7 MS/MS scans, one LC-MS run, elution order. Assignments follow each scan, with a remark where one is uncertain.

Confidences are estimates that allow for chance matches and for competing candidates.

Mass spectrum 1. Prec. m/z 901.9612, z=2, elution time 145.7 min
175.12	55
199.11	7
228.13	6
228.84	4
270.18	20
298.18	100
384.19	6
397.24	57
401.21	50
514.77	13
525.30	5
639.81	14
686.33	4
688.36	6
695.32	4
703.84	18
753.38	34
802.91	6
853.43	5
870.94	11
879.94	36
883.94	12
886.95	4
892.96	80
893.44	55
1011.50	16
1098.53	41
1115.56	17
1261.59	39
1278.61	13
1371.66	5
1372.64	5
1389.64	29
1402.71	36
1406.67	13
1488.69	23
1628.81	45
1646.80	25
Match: (+27.99)-VAVVQYSGTGQQRPER
Certainty: 80%
Explained peaks: [(175.12, "y1"), (199.11, "b2"), (228.13, "int(VQ)"), (270.18, "a3"), (298.18, "b3"), (384.19, "y3-17"), (397.24, "b4"), (401.21, "y3"), (514.77, "y9^2"), (525.30, "b5"), (639.81, "y11^2"), (688.36, "b6"), (695.32, "y12-17^2"), (703.84, "y12^2"), (753.38, "y13^2"), (802.91, "y14^2"), (853.43, "y7-17"), (892.96, "p-18^2"), (893.44, "p-17^2"), (1011.50, "y9-17"), (1098.53, "y10-17"), (1115.56, "y10"), (1261.59, "y11-17"), (1278.61, "y11"), (1389.64, "y12-17"), (1402.71, "b13"), (1406.67, "y12"), (1488.69, "y13-17"), (1628.81, "b15")]

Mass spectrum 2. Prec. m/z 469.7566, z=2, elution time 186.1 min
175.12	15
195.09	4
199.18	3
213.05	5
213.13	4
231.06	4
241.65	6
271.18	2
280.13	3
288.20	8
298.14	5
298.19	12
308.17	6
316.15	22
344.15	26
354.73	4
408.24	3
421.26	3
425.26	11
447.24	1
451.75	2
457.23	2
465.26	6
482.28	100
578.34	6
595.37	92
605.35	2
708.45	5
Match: (+27.99)-SDILGHLR
Certainty: 90%
Explained peaks: [(175.12, "y1"), (195.09, "int(GH)"), (213.05, "b2-18"), (231.06, "b2"), (241.65, "y4^2"), (271.18, "y2-17"), (288.20, "y2"), (298.19, "y5^2"), (308.17, "int(LGH)"), (316.15, "a3"), (344.15, "b3"), (354.73, "y6^2"), (408.24, "y3-17"), (421.26, "int(ILGH)"), (425.26, "y3"), (457.23, "b4"), (465.26, "y4-17"), (482.28, "y4"), (578.34, "y5-17"), (595.37, "y5"), (708.45, "y6")]

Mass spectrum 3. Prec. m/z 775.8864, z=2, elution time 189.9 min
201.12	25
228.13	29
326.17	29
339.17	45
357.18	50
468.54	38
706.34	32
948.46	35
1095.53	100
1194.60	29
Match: EVQVFEITE(+57.02)NSAK
Certainty: 35%
Explained peaks: [(201.12, "a2"), (228.13, "int(VQ)"), (339.17, "b3-18"), (357.18, "b3"), (706.34, "y6"), (948.46, "y8"), (1095.53, "y9"), (1194.60, "y10")]

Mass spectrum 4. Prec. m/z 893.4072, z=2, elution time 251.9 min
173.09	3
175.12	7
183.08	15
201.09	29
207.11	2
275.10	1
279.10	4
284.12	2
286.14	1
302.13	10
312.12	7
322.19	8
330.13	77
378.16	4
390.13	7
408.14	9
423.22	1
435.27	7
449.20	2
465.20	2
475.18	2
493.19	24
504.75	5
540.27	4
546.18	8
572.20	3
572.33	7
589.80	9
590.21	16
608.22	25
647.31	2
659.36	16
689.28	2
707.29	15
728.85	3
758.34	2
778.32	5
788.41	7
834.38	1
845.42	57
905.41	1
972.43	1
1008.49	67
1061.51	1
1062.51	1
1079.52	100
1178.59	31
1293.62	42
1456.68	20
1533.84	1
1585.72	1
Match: (+27.99)-TAEYDVAYGESHLFR
Certainty: 85%
Explained peaks: [(173.09, "a2"), (175.12, "y1"), (183.08, "b2-18"), (201.09, "b2"), (279.10, "int(YD)"), (286.14, "int(DVA)"), (302.13, "a3"), (312.12, "b3-18"), (322.19, "y2"), (330.13, "b3"), (378.16, "int(YDV)"), (390.13, "int(EYD-18)"), (408.14, "int(EYD)"), (423.22, "y7^2"), (435.27, "y3"), (449.20, "int(YDVA)"), (465.20, "a4"), (475.18, "b4-18"), (493.19, "b4"), (504.75, "y8^2"), (540.27, "y9^2"), (572.33, "y4"), (589.80, "y10^2"), (590.21, "b5-18"), (608.22, "b5"), (647.31, "y11^2"), (659.36, "y5"), (689.28, "b6-18"), (707.29, "b6"), (728.85, "y12^2"), (778.32, "b7"), (788.41, "y6"), (845.42, "y7"), (1008.49, "y8"), (1061.51, "y9-18"), (1062.51, "y9-17"), (1079.52, "y9"), (1178.59, "y10"), (1293.62, "y11"), (1456.68, "y12"), (1585.72, "y13")]

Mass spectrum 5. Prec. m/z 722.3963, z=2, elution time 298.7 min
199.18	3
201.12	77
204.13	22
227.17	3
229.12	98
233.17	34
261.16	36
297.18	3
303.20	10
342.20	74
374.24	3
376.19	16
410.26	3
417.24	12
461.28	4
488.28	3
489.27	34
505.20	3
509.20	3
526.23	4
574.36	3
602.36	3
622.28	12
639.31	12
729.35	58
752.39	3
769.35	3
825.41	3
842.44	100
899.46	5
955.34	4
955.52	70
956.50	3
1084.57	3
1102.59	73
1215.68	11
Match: DIIFLLD(-18.01)GSANVGK
Certainty: 65%
Alternatives: DIIFLLDGS(-18.01)ANVGK (confidence 20%)
Too few site-determining ions to place the modification firmly.
Explained peaks (first sequence): [(199.18, "int(II-28)"), (201.12, "a2"), (204.13, "y2"), (227.17, "int(II)"), (229.12, "b2"), (233.17, "int(IF-28)"), (261.16, "int(IF)"), (303.20, "y3"), (342.20, "b3"), (374.24, "int(IIF)"), (417.24, "y4"), (461.28, "a4"), (488.28, "y5"), (489.27, "b4"), (574.36, "a5"), (602.36, "b5"), (729.35, "y8"), (825.41, "y9-17"), (842.44, "y9"), (955.52, "y10"), (956.50, "b9"), (1084.57, "y11-18"), (1102.59, "y11"), (1215.68, "y12")]

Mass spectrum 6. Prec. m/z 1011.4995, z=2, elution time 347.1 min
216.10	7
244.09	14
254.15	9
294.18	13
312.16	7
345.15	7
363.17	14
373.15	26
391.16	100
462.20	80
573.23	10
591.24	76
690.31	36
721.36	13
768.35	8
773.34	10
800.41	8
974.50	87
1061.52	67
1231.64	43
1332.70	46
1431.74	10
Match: (+27.99)-NTFAEVTGLSPGVTYYFK
Certainty: 85%
Explained peaks: [(216.10, "a2"), (244.09, "b2"), (254.15, "int(PGV)"), (294.18, "y2"), (363.17, "a3"), (373.15, "b3-18"), (391.16, "b3"), (462.20, "b4"), (573.23, "b5-18"), (591.24, "b5"), (690.31, "b6"), (721.36, "y5"), (773.34, "b7-18"), (974.50, "y8"), (1061.52, "y9"), (1231.64, "y11"), (1332.70, "y12"), (1431.74, "y13")]

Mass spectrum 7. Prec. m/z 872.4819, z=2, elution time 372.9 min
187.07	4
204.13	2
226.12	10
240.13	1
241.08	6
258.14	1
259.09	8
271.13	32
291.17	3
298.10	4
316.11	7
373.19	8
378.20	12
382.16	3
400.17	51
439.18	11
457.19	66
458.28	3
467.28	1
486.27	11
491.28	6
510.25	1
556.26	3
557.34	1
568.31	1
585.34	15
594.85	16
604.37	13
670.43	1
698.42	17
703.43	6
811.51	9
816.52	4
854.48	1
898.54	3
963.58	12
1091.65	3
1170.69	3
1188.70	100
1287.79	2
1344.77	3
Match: (+27.99)-IEEGVPQFLVLISSGK
Certainty: 90%
Explained peaks: [(187.07, "int(EG)"), (204.13, "y2"), (226.12, "int(PQ)"), (241.08, "int(EE-18)"), (259.09, "int(EE)"), (271.13, "b2"), (291.17, "y3"), (298.10, "int(EEG-18)"), (316.11, "int(EEG)"), (373.19, "int(PQF)"), (378.20, "y4"), (382.16, "b3-18"), (400.17, "b3"), (439.18, "b4-18"), (457.19, "b4"), (486.27, "int(PQFL)"), (491.28, "y5"), (556.26, "b5"), (585.34, "int(PQFLV)"), (594.85, "y11^2"), (604.37, "y6"), (698.42, "int(PQFLVL)"), (703.43, "y7"), (816.52, "y8"), (963.58, "y9"), (1091.65, "y10"), (1170.69, "y11-18"), (1188.70, "y11"), (1344.77, "y13")]

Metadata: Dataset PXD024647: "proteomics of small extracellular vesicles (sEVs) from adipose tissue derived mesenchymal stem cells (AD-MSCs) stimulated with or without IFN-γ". The analysed material came from Homo sapiens. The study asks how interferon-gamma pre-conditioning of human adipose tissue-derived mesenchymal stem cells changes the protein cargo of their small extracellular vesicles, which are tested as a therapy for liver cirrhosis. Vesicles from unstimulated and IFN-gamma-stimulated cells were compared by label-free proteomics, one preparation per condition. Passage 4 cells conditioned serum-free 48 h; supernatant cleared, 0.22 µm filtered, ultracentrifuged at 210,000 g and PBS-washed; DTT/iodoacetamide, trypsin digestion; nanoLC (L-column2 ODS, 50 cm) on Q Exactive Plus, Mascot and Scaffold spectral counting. Conditions of this sample: strain: adipose tissue-derived mesenchymal stem cells (passage 4); material: small extracellular vesicles from culture supernatant; treatment: none (control); medium: serum-free advanced DMEM with GlutaMAX; time: 48 h conditioning; extract: ultracentrifugation-enriched small extracellular vesicles, tryptic digest. The digest was prepared with trypsin.